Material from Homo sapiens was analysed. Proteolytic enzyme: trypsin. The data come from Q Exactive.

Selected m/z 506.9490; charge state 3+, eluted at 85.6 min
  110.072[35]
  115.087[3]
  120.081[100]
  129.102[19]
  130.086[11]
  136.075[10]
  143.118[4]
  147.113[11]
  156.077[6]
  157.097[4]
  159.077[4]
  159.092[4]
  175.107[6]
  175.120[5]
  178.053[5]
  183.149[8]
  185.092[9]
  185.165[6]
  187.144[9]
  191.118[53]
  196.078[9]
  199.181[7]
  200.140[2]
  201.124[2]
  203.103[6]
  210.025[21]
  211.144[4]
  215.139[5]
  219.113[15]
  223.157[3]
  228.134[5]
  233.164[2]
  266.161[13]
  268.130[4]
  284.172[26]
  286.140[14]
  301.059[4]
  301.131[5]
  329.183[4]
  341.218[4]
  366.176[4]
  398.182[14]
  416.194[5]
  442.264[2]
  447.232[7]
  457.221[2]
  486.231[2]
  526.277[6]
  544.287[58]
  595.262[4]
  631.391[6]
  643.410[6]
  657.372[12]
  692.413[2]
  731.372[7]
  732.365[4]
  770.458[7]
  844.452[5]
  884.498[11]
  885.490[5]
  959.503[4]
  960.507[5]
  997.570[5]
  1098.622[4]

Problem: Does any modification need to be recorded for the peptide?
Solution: None to report.

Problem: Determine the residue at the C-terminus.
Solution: Lysine, i.e. K.

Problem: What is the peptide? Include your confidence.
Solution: AFTTTLNLLPYHK
Posterior probability: 99%
Lower-ranked matches: -

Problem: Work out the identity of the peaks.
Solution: 110.072 imm H, 120.081 imm F, 129.102 y1-H2O, 130.086 y1-NH3, 136.075 imm Y, 147.113 y1, 175.107 int(TT-CO), 183.149 int(LP-CO), 185.092 int(TT-H2O), 187.144 int(TL-CO), 191.118 a2, 200.140 int(LN-CO), 203.103 int(TT), 211.144 int(LP), 215.139 int(TL), 219.113 b2, 228.134 int(LN), 266.161 y2-H2O, 284.172 y2, 301.131 int(YH), 329.183 int(TLN), 341.218 int(LNL), 398.182 int(PYH), 442.264 int(TLNL), 447.232 y3, 526.277 y4-H2O, 544.287 y4, 657.372 y5, 731.372 b7-H2O, 770.458 y6, 844.452 b8-H2O, 884.498 y7, 1098.622 y9

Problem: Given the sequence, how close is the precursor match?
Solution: +0.6 ppm, based on a calculated m/z of 506.9487.

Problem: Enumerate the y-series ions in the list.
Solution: y1, y2, y3, y4, y5, y6, y7 and y9.